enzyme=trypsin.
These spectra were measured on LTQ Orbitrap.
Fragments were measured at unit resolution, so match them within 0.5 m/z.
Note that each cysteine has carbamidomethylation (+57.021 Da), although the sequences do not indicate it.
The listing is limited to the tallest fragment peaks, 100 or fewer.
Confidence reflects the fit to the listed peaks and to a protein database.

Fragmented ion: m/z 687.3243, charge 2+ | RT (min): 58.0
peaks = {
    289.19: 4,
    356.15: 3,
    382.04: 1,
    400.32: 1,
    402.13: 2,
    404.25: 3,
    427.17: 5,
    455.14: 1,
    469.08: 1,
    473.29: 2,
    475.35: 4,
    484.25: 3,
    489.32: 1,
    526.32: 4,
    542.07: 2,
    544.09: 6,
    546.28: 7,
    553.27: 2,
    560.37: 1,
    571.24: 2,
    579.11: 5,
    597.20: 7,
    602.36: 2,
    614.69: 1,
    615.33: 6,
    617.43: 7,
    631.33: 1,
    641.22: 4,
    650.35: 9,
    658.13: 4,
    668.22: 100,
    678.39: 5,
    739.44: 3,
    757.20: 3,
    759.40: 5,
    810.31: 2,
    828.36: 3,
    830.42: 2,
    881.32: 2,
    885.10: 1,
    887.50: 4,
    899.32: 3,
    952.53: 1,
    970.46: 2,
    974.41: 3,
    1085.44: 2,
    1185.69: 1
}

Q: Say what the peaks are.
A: 289.19 y3, 404.25 y4, 475.35 y5, 546.28 y6, 617.43 y7, 759.40 y9, 887.50 y11, 974.41 y12, 602.36 y15(2+), 615.33 b8, 828.36 b11, 899.32 b12, 970.46 b13, 1085.44 b14, 526.32 b7-18, 597.20 b8-18, 668.22 b9-18, 739.44 b10-18, 810.31 b11-18, 678.39 p-18(2+)

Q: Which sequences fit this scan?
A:
- GLGGDSGAAAAAADGGR | 99%

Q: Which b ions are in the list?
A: b8, b11, b12, b13 and b14.

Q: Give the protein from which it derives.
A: Major ampullate spidroin 3B variant 1 (MaSp3B1, A0A8X6WL15), residues 1495 to 1511; number of other genes with the same peptide: 1.

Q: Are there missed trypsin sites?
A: No site was missed.

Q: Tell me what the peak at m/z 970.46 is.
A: That peak, m/z 970.46, is b13: the first 13 residues (GLGGDSGAAAAAA), charge 1+.